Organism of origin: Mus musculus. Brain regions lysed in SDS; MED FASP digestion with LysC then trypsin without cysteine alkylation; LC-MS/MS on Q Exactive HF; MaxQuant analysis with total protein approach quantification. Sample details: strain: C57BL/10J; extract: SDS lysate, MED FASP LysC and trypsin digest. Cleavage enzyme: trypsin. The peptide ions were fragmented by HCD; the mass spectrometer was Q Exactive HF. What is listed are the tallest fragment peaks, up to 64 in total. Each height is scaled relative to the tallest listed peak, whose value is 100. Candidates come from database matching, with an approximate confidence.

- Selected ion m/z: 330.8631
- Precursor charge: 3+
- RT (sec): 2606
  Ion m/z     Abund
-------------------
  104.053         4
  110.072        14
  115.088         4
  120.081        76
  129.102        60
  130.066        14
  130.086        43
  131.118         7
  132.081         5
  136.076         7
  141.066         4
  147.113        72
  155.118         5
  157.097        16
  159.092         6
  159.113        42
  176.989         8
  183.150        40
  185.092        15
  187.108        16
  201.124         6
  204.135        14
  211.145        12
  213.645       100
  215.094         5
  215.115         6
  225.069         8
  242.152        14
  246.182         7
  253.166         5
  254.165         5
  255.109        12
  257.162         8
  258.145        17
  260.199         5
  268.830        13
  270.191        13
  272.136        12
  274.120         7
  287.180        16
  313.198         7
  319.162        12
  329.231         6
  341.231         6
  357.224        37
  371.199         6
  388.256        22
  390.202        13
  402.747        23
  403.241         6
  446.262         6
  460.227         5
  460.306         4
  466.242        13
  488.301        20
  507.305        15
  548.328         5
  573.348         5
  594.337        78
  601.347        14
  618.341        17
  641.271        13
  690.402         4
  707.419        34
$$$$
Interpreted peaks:
| m/z | ion |
|---|---|
| 147.11 | y1 +K |
| 507.31 | y4 +FGR |
| 594.34 | y5 +S |
| 707.42 | y6 +L |
| 268.83 | y7+++ +P |
| 187.11 | b2 +VS |
| 129.10 | y1-H2O |
| 130.09 | y1-NH3 |
| 690.40 | y6-NH3 |
| 159.11 | a2 |
| 120.08 | F immonium |
Peptide: VSPLSFGRK
Chance of being right: 0.99
Molecular formula: C45H75N13O12 | Calculated mass: 989.5658 Da | Mass error: +1.7 ppm | Matched intensity: 41% | From protein: Caveolae-associated protein 2 (Cavin2, Q63918) | Location: 292-300 | Species: Mus musculus